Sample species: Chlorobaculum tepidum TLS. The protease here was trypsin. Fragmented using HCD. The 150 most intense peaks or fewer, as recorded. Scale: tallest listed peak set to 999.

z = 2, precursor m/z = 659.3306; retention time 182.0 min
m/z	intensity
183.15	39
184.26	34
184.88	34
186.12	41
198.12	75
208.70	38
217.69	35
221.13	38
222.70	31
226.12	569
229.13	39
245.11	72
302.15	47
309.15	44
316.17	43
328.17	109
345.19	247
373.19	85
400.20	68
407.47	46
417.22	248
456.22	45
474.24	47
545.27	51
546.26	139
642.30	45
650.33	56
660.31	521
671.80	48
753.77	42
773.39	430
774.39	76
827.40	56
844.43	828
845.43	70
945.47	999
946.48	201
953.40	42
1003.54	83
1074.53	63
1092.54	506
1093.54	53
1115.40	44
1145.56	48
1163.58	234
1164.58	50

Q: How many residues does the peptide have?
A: It contains 13 residues.

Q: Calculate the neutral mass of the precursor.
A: 1316.647 Da, where the mass equals 2 times (m/z − 1.00728).

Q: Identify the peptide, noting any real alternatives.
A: GPAFTALNEGGQR (prob. 99%)

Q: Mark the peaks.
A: 198.12 a3, 226.12 b3, 316.17 internal PAF, 345.19 a4, 373.19 b4, 400.20 y4-NH3, 417.22 y4, 456.22 b5-H2O, 474.24 b5, 545.27 b6, 546.26 y5, 642.30 y6-H2O, 650.33 parent-H2O++, 773.39 y7, 774.39 y7 isotope, 827.40 y8-NH3, 844.43 y8, 845.43 y8 isotope, 945.47 y9, 946.48 y9 isotope, 1074.53 y10-H2O, 1092.54 y10, 1093.54 y10 isotope, 1145.56 y11-H2O, 1163.58 y11, 1164.58 y11 isotope

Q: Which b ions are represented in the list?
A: b3, b4, b5 and b6.

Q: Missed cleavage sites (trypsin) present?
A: None.

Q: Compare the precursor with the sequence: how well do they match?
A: -0.5 ppm, based on a calculated m/z of 659.3309.

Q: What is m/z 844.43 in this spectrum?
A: m/z: 844.43 | Ion: y8 | Description: the last 8 residues (ALNEGGQR), charge 1+